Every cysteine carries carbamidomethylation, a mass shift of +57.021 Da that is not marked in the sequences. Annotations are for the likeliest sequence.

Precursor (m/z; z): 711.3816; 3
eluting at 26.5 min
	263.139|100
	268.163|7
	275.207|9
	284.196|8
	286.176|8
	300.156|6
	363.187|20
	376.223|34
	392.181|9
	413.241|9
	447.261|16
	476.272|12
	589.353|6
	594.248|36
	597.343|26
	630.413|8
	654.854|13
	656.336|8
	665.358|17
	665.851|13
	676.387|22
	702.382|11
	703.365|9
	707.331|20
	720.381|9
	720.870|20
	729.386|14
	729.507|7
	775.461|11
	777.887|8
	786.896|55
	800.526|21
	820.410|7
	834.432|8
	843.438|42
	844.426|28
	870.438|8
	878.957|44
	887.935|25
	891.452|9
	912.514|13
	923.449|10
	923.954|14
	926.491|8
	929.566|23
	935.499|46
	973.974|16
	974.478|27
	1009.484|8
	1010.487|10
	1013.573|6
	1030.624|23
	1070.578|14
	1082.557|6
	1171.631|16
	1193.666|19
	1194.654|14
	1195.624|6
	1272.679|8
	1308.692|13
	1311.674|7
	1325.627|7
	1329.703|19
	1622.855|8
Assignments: y3 363.187, y4 476.272, y5 589.353, y6 676.387, y7 775.461, y8 912.514, y10 1070.578, y11 1171.631, y12 1272.679, y13 1329.703, y13(2+) 665.358, y14(2+) 729.386, y15(2+) 786.896, y16(2+) 843.438, y17(2+) 878.957, y18(2+) 935.499, b2 263.139, b3 376.223, b4 447.261, y5-18(2+) 286.176, y14-18(2+) 720.381, y14-17(2+) 720.870, y15-18(2+) 777.887, y16-18(2+) 834.432, y17-17(2+) 870.438, y18-18(2+) 926.491, internal VLA 284.196, internal ALD 300.156, internal LALD 413.241
Proposed sequence: YVLALDQGTTGTHVSILDTK, confident
Modified residues: none | Elemental formula: C94H154N24O32 | Calculated mass: 2131.1161 Da | Error: +3.2 ppm | Share of listed intensity explained: 55% | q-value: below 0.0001 | From protein: Glycerol kinase (glpK, Q1CXI5) | Organism: Myxococcus xanthus | Observed mass: 2131.123 Da | Residues the ladder does not order: Y1-V2, G11-T12, D18-K20

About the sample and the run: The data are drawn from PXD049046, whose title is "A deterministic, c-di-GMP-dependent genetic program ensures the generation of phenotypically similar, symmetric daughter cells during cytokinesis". The sample analysed here came from Myxococcus xanthus. The sample: material: cells; treatment: biotin 100 µM and cephalexin 35 µg/ml; time: 4 h; medium: 1% CTT liquid medium; extract: streptavidin enrichment of biotinylated proteins, on-bead tryptic digest. The proteins underwent trypsin digestion. The instrument was Orbitrap Exploris 480, and the fragmentation method was HCD.